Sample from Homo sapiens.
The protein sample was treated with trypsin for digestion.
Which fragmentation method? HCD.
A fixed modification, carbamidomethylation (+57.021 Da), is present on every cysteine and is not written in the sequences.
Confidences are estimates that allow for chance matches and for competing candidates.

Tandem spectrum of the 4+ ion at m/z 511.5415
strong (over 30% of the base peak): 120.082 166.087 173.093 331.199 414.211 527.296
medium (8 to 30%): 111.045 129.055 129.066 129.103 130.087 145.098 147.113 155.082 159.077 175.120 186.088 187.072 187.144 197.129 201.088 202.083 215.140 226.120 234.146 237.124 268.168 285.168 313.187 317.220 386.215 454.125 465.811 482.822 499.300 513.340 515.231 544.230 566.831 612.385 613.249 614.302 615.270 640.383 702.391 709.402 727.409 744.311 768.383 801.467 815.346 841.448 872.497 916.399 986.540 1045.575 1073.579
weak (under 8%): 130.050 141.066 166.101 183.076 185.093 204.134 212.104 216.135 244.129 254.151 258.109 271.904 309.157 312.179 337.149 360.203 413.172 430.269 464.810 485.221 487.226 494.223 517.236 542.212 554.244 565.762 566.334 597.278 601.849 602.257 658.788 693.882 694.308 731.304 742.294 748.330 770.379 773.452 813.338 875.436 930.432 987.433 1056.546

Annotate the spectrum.
y1 147.11, y2 234.15, y3 331.20, y3 2+ 166.10, y4 430.27, y10 2+ 566.33, y11 2+ 601.85, y13 2+ 702.39, b2 285.17, b3 414.21, b4 527.30, b5 640.38, b6 727.41, b7 841.45, y1-H2O 129.10, y1-NH3 130.09, y2-H2O 216.14, y3-H2O 313.19, y13-NH3 2+ 693.88, b5-NH3 2+ 312.18, b6-H2O 709.40, a3 386.22, a4 499.30, a5 612.39, imm. F 120.08

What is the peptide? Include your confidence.
  RQEILSNAGLRFEVVPSK, very high, 99%

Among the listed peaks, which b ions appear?
b2, b3, b4, b5, b6 and b7.

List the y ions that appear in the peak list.
y1, y2, y3, y4, y10, y11 and y13.

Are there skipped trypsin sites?
2, namely after R1 and R11.

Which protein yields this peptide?
Probable bifunctional dTTP/UTP pyrophosphatase/methyltransferase protein (ASMTL, O95671), residues 24 to 41.